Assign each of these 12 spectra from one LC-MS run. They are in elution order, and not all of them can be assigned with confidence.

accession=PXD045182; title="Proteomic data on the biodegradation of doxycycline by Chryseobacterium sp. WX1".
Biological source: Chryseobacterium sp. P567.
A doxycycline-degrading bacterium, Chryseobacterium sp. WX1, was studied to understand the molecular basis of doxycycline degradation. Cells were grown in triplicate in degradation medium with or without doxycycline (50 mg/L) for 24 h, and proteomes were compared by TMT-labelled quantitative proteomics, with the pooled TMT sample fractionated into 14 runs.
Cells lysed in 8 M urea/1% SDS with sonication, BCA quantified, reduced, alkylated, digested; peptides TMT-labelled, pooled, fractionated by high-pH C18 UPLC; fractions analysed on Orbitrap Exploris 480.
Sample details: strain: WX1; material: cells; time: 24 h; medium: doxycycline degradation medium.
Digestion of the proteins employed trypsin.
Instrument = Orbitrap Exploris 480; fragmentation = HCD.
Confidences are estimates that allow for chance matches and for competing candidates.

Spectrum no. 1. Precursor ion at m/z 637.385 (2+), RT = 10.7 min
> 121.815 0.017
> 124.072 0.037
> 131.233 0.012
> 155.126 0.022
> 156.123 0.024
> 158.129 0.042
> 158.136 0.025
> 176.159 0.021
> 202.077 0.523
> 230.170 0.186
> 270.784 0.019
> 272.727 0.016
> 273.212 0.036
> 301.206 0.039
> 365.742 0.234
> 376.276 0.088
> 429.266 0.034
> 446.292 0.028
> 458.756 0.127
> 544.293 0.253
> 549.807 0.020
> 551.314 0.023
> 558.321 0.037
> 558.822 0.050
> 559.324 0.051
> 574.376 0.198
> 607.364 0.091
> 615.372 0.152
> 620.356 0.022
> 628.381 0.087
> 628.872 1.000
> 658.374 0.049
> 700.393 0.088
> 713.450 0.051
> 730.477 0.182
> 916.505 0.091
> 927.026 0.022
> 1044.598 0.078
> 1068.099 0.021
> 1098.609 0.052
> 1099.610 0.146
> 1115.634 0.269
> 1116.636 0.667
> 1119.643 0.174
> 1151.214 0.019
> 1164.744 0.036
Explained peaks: 376.28 -> y1, 574.38 -> y3, 730.48 -> y4, 365.74 -> y4(2+), 301.21 -> b1, 429.27 -> b2, 544.29 -> b3, 700.39 -> b4, 713.45 -> y4-NH3, 273.21 -> a1, 628.38 -> precursor-H2O(2+), 628.87 -> precursor-NH3(2+), 230.17 -> cleaved tag
Ranked matches: {"(tmt)-AQDRPTK(tmt)": "45%"}

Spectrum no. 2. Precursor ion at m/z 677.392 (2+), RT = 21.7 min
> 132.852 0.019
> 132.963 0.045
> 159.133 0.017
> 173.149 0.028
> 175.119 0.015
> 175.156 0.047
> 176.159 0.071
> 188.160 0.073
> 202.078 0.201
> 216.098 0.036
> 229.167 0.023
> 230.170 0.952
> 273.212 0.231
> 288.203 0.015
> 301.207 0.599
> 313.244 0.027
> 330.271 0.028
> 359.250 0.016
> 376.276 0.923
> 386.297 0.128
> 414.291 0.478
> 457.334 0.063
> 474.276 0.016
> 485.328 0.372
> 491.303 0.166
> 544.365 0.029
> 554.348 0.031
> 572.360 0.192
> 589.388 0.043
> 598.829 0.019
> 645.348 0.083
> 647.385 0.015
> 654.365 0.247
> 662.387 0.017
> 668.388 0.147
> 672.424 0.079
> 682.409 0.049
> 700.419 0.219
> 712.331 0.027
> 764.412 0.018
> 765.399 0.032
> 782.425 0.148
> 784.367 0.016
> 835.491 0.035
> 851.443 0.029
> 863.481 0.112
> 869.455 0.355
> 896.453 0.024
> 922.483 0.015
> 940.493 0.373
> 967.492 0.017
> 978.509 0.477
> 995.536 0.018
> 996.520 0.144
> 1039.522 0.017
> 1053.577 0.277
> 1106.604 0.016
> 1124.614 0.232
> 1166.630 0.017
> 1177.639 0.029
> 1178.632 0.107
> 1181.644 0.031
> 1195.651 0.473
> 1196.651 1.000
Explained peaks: 376.28 -> y1, 491.30 -> y2, 654.37 -> y3, 782.43 -> y4, 869.46 -> y5, 940.49 -> y6, 1053.58 -> y7, 301.21 -> b1, 414.29 -> b2, 485.33 -> b3, 572.36 -> b4, 700.42 -> b5, 863.48 -> b6, 978.51 -> b7, 359.25 -> y1-NH3, 474.28 -> y2-NH3, 764.41 -> y4-H2O, 765.40 -> y4-NH3, 851.44 -> y5-H2O, 922.48 -> y6-H2O, 554.35 -> b4-H2O, 682.41 -> b5-H2O, 273.21 -> a1, 386.30 -> a2, 457.33 -> a3, 544.37 -> a4, 672.42 -> a5, 835.49 -> a6, 668.39 -> precursor-H2O(2+), 216.10 -> internal SQ, 230.17 -> cleaved tag
Ranked matches: {"(tmt)-ALASQYDK(tmt)": "99%"}
PTMs: a TMT 6/10/11-plex tag on the N-terminus and a TMT 6/10/11-plex tag on K8
Chemical formula: C55[13C]8H102N12[15N]2O18
Calculated mass: 1352.7706 Da
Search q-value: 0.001

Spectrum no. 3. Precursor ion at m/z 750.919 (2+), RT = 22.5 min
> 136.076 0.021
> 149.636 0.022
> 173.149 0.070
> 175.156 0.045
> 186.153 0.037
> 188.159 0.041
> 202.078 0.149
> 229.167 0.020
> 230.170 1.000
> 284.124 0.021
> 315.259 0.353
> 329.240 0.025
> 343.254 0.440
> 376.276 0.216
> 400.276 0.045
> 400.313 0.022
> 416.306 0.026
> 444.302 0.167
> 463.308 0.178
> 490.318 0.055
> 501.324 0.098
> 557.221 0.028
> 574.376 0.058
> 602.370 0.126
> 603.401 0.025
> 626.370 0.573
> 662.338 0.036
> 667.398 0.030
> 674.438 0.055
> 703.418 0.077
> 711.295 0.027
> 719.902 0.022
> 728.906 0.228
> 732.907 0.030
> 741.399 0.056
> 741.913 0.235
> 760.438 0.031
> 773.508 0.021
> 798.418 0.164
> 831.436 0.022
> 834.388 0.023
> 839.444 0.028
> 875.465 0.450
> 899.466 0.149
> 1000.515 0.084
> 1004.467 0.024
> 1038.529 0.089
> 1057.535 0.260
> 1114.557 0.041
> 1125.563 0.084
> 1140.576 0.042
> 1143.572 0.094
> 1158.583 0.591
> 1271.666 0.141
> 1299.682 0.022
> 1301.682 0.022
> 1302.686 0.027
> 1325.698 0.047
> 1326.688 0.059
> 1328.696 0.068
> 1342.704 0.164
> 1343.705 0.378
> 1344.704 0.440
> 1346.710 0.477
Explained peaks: 376.28 -> y1, 463.31 -> y2, 626.37 -> y3, 741.40 -> y4, 798.42 -> y5, 899.47 -> y6, 1000.52 -> y7, 1057.54 -> y8, 1158.58 -> y9, 343.25 -> b1, 444.30 -> b2, 501.32 -> b3, 602.37 -> b4, 703.42 -> b5, 760.44 -> b6, 875.47 -> b7, 1038.53 -> b8, 1125.56 -> b9, 1140.58 -> y9-H2O, 315.26 -> a1, 416.31 -> a2, 574.38 -> a4, 741.91 -> precursor-H2O(2+), 136.08 -> imm Y, 230.17 -> cleaved tag
Ranked matches: {"(tmt)-ITGTTGDYSK(tmt)": "99%"}
PTMs: a TMT 6/10/11-plex tag on the N-terminus and a TMT 6/10/11-plex tag on K10
Chemical formula: C60[13C]8H111N13[15N]2O22
Calculated mass: 1499.8237 Da
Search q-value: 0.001

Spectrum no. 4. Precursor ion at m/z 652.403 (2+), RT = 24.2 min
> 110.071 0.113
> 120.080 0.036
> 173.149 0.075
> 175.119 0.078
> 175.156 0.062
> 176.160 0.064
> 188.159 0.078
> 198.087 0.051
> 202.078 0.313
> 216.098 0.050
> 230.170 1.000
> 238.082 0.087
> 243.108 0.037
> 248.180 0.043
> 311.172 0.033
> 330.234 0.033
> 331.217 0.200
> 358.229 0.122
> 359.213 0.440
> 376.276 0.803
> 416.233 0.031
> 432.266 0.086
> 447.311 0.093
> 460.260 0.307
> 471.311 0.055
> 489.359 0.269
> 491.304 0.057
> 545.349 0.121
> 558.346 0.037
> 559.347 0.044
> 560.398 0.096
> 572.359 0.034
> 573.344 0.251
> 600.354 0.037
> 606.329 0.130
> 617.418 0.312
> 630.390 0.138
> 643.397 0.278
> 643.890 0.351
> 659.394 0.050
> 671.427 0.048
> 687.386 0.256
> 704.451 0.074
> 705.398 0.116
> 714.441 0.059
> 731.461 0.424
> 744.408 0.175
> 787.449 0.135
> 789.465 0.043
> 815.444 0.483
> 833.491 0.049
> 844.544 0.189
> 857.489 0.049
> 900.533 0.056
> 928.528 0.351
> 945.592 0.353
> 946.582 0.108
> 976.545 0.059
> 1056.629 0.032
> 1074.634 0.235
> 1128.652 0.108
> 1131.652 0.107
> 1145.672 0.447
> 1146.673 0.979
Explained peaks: 376.28 -> y1, 489.36 -> y2, 560.40 -> y3, 617.42 -> y4, 731.46 -> y5, 844.54 -> y6, 945.59 -> y7, 359.21 -> b1, 460.26 -> b2, 573.34 -> b3, 687.39 -> b4, 744.41 -> b5, 815.44 -> b6, 928.53 -> b7, 714.44 -> y5-NH3, 331.22 -> a1, 432.27 -> a2, 545.35 -> a3, 659.39 -> a4, 787.45 -> a6, 900.53 -> a7, 643.40 -> precursor-H2O(2+), 643.89 -> precursor-NH3(2+), 243.11 -> internal NGA, 230.17 -> cleaved tag
Ranked matches: {"(tmt)-ETLNGAIK(tmt)": "98%"}
PTMs: a TMT 6/10/11-plex tag on the N-terminus and a TMT 6/10/11-plex tag on K8
Chemical formula: C52[13C]8H104N12[15N]2O17
Calculated mass: 1302.7913 Da
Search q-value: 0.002

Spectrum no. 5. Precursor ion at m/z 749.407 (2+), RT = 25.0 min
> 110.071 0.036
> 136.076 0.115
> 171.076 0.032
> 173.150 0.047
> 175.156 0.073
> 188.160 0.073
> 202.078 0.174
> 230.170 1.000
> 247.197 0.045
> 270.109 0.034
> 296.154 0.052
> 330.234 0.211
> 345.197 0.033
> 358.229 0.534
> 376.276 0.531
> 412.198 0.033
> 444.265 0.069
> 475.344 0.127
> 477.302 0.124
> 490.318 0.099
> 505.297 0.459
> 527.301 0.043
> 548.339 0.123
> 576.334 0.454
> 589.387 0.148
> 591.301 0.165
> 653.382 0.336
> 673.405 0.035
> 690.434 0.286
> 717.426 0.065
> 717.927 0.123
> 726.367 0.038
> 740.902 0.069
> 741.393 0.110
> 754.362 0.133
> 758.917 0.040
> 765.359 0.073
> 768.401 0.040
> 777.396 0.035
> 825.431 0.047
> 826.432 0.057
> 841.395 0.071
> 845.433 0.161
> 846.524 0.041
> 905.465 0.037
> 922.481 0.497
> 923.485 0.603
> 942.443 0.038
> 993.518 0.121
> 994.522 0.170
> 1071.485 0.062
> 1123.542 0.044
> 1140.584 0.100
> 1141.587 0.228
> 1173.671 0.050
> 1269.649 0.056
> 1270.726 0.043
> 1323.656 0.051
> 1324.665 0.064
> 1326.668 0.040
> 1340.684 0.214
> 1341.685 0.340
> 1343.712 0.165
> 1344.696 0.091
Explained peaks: 376.28 -> y1, 490.32 -> y2, 653.38 -> y3, 768.40 -> y4, 825.43 -> y5, 922.48 -> y6, 993.52 -> y7, 1140.58 -> y8, 358.23 -> b1, 505.30 -> b2, 576.33 -> b3, 845.43 -> b6, 905.47 -> y6-NH3, 330.23 -> a1, 477.30 -> a2, 548.34 -> a3, 740.90 -> precursor-NH3(2+), 270.11 -> internal PGD, 136.08 -> imm Y, 230.17 -> cleaved tag
Ranked matches: {"(tmt)-QFAPGDYNK(tmt)": "99%"}
PTMs: a TMT 6/10/11-plex tag on the N-terminus and a TMT 6/10/11-plex tag on K9
Chemical formula: C63[13C]8H106N14[15N]2O19
Calculated mass: 1496.8029 Da
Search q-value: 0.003

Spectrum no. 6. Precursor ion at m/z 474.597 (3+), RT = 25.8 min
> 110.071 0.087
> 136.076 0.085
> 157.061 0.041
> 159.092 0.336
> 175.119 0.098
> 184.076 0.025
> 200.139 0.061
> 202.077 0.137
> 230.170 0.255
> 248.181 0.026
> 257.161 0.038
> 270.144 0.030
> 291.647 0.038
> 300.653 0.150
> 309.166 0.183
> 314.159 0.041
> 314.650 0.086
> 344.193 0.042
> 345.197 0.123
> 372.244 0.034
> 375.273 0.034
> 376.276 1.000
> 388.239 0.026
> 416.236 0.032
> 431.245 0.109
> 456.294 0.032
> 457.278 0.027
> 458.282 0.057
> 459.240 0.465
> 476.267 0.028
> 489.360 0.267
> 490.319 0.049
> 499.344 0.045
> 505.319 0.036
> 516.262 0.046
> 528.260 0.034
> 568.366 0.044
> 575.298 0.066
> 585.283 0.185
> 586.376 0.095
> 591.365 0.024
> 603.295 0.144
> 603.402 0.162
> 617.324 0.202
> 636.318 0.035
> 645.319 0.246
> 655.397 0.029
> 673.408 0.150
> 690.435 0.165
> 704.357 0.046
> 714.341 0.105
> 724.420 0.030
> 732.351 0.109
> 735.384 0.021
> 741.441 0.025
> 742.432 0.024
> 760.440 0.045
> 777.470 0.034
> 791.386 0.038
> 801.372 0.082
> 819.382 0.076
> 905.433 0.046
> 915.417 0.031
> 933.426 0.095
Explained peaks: 376.28 -> y1, 489.36 -> y2, 603.40 -> y3, 690.44 -> y4, 777.47 -> y5, 345.20 -> b1, 459.24 -> b2, 645.32 -> b3, 732.35 -> b4, 819.38 -> b5, 933.43 -> b6, 586.38 -> y3-NH3, 673.41 -> y4-NH3, 760.44 -> y5-NH3, 714.34 -> b4-H2O, 801.37 -> b5-H2O, 915.42 -> b6-H2O, 431.25 -> a2, 617.32 -> a3, 704.36 -> a4, 791.39 -> a5, 905.43 -> a6, 159.09 -> imm W, 230.17 -> cleaved tag
Ranked matches: {"(tmt)-DNWSSNIK(tmt)": "99%"}
PTMs: a TMT 6/10/11-plex tag on the N-terminus and a TMT 6/10/11-plex tag on K8
Chemical formula: C57[13C]8H102N14[15N]2O19
Calculated mass: 1420.7716 Da
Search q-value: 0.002

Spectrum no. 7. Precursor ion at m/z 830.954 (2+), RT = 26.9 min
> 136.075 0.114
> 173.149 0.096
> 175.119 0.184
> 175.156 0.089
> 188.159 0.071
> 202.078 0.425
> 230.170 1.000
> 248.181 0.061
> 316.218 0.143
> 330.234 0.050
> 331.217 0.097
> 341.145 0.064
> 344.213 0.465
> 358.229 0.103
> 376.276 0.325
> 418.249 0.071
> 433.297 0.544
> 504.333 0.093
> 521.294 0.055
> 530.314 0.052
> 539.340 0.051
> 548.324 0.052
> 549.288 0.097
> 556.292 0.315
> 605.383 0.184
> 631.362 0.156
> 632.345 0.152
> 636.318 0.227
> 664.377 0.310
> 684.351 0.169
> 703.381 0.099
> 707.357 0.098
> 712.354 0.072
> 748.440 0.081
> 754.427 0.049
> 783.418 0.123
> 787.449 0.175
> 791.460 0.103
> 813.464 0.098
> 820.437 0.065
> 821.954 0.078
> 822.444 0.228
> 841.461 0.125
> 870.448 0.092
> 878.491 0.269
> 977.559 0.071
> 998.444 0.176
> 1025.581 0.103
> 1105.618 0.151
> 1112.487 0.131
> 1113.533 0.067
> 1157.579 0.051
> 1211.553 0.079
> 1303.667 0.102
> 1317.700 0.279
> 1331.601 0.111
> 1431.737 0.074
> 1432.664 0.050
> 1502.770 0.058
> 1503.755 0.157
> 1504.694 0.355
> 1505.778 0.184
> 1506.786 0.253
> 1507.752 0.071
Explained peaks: 376.28 -> y1, 504.33 -> y2, 605.38 -> y3, 791.46 -> y4, 878.49 -> y5, 977.56 -> y6, 1105.62 -> y7, 1317.70 -> y9, 344.21 -> b1, 556.29 -> b3, 684.35 -> b4, 783.42 -> b5, 870.45 -> b6, 1157.58 -> b8, 316.22 -> a1, 821.95 -> precursor-H2O(2+), 822.44 -> precursor-NH3(2+), 341.15 -> internal PDQ, 230.17 -> cleaved tag
Ranked matches: {"(tmt)-NPDQVSWTQK(tmt)": "98%"}
PTMs: a TMT 6/10/11-plex tag on the N-terminus and a TMT 6/10/11-plex tag on K10
Chemical formula: C68[13C]8H119N17[15N]2O22
Calculated mass: 1659.8986 Da
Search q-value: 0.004

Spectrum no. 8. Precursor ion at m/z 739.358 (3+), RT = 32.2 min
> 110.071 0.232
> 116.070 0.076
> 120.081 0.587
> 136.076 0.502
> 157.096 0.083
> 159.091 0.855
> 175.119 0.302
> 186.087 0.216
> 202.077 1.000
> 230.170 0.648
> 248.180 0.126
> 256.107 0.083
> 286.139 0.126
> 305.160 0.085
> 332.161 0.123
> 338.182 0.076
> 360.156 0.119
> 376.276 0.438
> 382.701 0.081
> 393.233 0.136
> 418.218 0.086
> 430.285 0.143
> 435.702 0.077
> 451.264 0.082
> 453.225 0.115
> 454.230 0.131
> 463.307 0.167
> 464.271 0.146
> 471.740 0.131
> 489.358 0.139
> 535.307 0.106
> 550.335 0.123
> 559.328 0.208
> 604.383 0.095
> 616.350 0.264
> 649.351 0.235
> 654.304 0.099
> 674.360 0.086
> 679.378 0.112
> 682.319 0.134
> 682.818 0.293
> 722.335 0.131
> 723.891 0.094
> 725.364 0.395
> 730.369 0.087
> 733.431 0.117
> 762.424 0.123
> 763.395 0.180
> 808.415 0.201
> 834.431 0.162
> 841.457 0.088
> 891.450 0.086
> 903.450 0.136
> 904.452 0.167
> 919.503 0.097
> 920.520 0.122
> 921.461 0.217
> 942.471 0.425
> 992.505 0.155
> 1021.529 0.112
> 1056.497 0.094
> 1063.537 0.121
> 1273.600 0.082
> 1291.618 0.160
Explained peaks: 175.12 -> y1, 338.18 -> y2, 451.26 -> y3, 550.34 -> y4, 679.38 -> y5, 808.42 -> y6, 1056.50 -> y8, 430.29 -> b2, 559.33 -> b3, 616.35 -> b4, 942.47 -> b7, 891.45 -> y7-CH4SO, 992.51 -> y8-CH4SO, 1063.54 -> y9-CH4SO, 286.14 -> internal VEG, 120.08 -> imm F, 136.08 -> imm Y, 230.17 -> cleaved tag
Ranked matches: {"(tmt)-TVEGPNDFATM(ox)EEVIYR": "90%"}
PTMs: a TMT 6/10/11-plex tag on the N-terminus and oxidation on M11
Chemical formula: C94[13C]4H151N22[15N]O33S
Calculated mass: 2215.0670 Da
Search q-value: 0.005

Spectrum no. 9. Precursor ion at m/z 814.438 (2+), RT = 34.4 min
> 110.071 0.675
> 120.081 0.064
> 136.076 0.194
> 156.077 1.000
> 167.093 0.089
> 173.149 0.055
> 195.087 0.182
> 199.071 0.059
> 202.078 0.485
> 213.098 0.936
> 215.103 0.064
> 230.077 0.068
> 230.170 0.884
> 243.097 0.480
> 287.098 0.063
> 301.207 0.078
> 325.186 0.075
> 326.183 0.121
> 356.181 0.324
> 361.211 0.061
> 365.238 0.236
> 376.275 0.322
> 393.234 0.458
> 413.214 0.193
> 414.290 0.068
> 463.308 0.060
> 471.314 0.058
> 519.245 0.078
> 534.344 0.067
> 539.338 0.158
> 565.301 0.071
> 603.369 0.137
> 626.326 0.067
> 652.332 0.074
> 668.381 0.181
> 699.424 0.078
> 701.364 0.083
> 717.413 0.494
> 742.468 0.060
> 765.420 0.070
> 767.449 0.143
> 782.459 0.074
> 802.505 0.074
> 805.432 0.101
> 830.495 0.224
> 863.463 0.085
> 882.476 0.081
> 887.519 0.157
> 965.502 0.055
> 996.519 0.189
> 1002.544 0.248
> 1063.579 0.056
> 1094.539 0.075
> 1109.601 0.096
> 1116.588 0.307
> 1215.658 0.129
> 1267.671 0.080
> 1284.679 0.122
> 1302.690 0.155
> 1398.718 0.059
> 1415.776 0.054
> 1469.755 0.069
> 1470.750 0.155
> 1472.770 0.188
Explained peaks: 376.28 -> y1, 463.31 -> y2, 534.34 -> y3, 863.46 -> y6, 1063.58 -> y8, 1267.67 -> y10, 361.21 -> b1, 565.30 -> b3, 652.33 -> b4, 765.42 -> b5, 965.50 -> b7, 1094.54 -> b8, 805.43 -> precursor-H2O(2+), 120.08 -> imm F, 230.17 -> cleaved tag
Ranked matches: {"(tmt)-MGFSLAEEASK(tmt)": "90%"}
PTMs: a TMT 6/10/11-plex tag on the N-terminus and a TMT 6/10/11-plex tag on K11
Chemical formula: C66[13C]8H120N14[15N]2O22S
Calculated mass: 1626.8693 Da
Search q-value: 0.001

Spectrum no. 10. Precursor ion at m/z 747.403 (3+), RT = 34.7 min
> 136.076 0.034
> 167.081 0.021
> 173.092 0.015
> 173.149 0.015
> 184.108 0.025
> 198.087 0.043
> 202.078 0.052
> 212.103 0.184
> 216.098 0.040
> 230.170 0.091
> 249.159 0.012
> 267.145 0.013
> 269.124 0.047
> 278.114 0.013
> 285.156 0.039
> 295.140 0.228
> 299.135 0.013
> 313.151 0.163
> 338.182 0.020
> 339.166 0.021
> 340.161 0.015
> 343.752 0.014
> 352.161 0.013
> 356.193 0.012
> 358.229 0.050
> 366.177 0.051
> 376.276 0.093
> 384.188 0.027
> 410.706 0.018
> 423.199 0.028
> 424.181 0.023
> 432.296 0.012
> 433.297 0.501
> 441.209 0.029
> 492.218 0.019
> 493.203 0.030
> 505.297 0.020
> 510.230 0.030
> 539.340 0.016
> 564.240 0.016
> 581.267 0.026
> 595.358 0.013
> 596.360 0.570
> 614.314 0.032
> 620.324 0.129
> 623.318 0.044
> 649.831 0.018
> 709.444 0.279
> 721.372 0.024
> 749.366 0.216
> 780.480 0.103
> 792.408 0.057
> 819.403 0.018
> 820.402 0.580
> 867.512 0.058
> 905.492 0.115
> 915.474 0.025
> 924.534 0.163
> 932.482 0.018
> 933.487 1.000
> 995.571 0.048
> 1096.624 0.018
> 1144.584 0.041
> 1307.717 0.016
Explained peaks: 376.28 -> y1, 433.30 -> y2, 596.36 -> y3, 709.44 -> y4, 780.48 -> y5, 867.51 -> y6, 924.53 -> y7, 995.57 -> y8, 1096.62 -> y9, 1307.72 -> y11, 358.23 -> b1, 505.30 -> b2, 620.32 -> b3, 749.37 -> b4, 820.40 -> b5, 933.49 -> b6, 1144.58 -> b8, 915.47 -> b6-H2O, 721.37 -> a4, 792.41 -> a5, 905.49 -> a6, 173.09 -> internal TA, 184.11 -> internal PN-CO, 198.09 -> internal NT-H2O, 212.10 -> internal PN, 216.10 -> internal NT, 295.14 -> internal PNT-H2O, 313.15 -> internal PNT, 384.19 -> internal PNTA, 441.21 -> internal PNTAG, 136.08 -> imm Y, 230.17 -> cleaved tag
Ranked matches: {"(tmt)-QFDEALPNTAGSALYGK(tmt)": "99%"}
PTMs: a TMT 6/10/11-plex tag on the N-terminus and a TMT 6/10/11-plex tag on K17
Chemical formula: C95[13C]8H160N22[15N]2O31
Calculated mass: 2239.1890 Da
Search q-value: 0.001

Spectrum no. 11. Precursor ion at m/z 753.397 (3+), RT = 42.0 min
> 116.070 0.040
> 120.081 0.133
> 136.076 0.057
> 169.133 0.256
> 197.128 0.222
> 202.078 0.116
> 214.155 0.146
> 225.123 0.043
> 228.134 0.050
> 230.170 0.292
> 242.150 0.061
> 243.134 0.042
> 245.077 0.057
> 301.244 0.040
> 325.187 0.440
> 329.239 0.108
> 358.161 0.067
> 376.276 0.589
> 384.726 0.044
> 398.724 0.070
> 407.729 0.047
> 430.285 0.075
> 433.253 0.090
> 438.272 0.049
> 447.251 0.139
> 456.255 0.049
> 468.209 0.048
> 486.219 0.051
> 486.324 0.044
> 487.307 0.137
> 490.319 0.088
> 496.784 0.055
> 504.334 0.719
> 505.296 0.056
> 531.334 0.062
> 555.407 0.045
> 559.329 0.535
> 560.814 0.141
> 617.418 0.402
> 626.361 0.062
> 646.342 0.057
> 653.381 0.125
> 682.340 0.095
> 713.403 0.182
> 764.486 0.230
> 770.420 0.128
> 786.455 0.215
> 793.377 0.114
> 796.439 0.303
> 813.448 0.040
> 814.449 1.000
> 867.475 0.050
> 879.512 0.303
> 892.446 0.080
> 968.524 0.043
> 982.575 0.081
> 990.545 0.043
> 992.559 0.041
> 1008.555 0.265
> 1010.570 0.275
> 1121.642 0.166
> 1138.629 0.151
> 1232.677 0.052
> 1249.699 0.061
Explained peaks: 376.28 -> y1, 490.32 -> y2, 653.38 -> y3, 867.48 -> y5, 968.52 -> y6, 1138.63 -> y8, 646.34 -> b4, 793.38 -> b5, 892.45 -> b6, 560.81 -> y8-H2O(2+), 136.08 -> imm Y, 230.17 -> cleaved tag
Ranked matches: {"(tmt)-MLDGM(ox)VLDGLTDVYNK(tmt)": "95%"}
PTMs: a TMT 6/10/11-plex tag on the N-terminus, oxidation on M5 and a TMT 6/10/11-plex tag on K16
Chemical formula: C93[13C]8H166N20[15N]2O31S2
Calculated mass: 2257.1740 Da
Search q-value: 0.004
Probable co-eluting peptide: (tmt)-VTEPGTPVQLEDFLQK(tmt) (3+), giving 430.29 -> b2, 504.33 -> y2, 559.33 -> b3, 617.42 -> y3, 713.40 -> b5, 764.49 -> y4, 814.45 -> b6, 879.51 -> y5, 1008.56 -> y6, 1010.57 -> b8, 1121.64 -> y7, 1249.70 -> y8

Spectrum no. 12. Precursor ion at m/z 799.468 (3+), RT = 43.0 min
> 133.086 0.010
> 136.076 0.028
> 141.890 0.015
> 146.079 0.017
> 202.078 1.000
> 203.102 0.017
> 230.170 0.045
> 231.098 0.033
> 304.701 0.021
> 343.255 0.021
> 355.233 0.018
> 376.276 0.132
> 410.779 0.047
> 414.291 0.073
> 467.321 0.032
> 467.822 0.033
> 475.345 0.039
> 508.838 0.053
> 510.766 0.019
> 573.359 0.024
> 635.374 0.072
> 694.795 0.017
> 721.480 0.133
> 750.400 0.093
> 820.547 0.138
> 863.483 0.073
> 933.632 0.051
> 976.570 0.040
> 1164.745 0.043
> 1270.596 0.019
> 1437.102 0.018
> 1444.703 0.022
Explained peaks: 376.28 -> y1, 475.35 -> y2, 635.37 -> y3, 750.40 -> y4, 863.48 -> y5, 976.57 -> y6, 343.26 -> b1, 414.29 -> b2, 721.48 -> b5, 820.55 -> b6, 933.63 -> b7, 355.23 -> internal QLL, 230.17 -> cleaved tag
Ranked matches: {"(tmt)-LAPPLVITEEQLLDC(cam)VK(tmt)": "99%"}
PTMs: a TMT 6/10/11-plex tag on the N-terminus, carbamidomethylation on C15 and a TMT 6/10/11-plex tag on K17
Chemical formula: C103[13C]8H188N22[15N]2O31S
Calculated mass: 2395.3802 Da
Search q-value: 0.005